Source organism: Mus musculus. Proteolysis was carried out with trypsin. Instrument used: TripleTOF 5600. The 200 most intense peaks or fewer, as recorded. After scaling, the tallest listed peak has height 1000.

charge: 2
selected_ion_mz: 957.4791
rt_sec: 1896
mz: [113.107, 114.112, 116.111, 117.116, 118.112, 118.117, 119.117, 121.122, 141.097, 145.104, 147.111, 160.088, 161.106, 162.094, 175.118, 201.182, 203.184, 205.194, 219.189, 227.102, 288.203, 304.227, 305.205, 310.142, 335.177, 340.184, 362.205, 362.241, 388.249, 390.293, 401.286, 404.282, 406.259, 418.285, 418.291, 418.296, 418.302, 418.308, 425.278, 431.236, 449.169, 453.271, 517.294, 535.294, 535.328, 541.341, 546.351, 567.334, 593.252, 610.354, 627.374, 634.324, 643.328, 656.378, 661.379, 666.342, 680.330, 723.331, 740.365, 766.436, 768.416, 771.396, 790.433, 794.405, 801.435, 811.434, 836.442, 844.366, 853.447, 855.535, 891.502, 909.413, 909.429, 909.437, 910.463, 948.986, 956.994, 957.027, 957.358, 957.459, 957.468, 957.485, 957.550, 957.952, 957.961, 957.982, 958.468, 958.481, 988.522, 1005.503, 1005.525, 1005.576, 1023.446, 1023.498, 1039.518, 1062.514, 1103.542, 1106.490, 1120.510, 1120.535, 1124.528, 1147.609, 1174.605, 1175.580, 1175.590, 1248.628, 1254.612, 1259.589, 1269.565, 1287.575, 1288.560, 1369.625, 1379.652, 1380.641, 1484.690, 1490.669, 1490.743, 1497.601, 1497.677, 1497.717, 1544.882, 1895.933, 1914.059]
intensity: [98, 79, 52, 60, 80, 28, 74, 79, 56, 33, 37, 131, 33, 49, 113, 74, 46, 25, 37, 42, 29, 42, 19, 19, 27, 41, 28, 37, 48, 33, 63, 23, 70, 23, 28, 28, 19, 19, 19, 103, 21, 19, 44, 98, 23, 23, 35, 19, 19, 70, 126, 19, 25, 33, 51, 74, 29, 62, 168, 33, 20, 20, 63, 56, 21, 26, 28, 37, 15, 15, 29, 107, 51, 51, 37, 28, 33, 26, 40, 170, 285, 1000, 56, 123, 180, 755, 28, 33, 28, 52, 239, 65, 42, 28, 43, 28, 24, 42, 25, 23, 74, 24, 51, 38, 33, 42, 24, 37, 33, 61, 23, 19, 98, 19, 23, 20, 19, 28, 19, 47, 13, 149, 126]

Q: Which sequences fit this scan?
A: [iTRAQ8plex]-TEMQDNTYPEILR, probability 0.99

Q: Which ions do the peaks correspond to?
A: 113.107 is tag reporter; 114.112 is tag reporter; 116.111 is tag reporter; 117.116 is tag reporter; 118.112 is tag reporter; 118.117 is tag reporter; 119.117 is tag reporter; 121.122 is tag reporter; 175.118 is y1; 288.203 is y2; 340.184 is internal-PEI; 401.286 is y3; 406.259 is b1; 453.271 is internal-PEIL; 517.294 is b2-H2O; 535.294 is b2; 610.354 is y5-NH3; 627.374 is y5; 666.342 is b3; 790.433 is y6; 794.405 is b4; 891.502 is y7; 909.429 is b5; 948.986 is parent-NH3^2+; 957.485 is parent^2+; 988.522 is y8-NH3; 1005.525 is y8; 1103.542 is y9-NH3; 1106.490 is b7-H2O; 1124.528 is b7; 1248.628 is y10; 1259.589 is a8; 1269.565 is b8-H2O; 1287.575 is b8; 1379.652 is y11; 1490.669 is y12-H2O